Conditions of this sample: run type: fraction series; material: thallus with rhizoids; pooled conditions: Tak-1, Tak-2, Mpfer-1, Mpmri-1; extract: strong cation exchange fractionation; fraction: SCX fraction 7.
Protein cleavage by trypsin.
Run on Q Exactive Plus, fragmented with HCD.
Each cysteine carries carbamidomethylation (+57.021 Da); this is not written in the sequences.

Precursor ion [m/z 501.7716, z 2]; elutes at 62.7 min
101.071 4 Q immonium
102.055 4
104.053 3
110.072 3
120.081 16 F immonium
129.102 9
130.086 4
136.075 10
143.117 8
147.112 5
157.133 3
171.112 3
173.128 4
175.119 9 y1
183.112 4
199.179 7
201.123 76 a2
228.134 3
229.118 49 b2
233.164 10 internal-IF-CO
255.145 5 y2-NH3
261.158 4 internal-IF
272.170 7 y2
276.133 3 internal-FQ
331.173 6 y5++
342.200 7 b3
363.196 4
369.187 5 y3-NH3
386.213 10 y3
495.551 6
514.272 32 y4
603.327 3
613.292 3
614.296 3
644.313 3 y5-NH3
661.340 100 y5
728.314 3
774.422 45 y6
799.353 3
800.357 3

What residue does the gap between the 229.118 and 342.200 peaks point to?
The difference is 113.082, which corresponds to leucine or isoleucine (L/I), residue mass 113.084.

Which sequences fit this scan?
DLIFQNPR, very strong

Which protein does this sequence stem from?
Serine aminopeptidase S33 domain-containing protein (AXG93_961s1340, A0A176VTJ5), residues 213 to 220 (shared; other genes: 1).

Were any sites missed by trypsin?
No.

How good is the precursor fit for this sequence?
The error is -0.8 ppm relative to the theoretical m/z of 501.7720.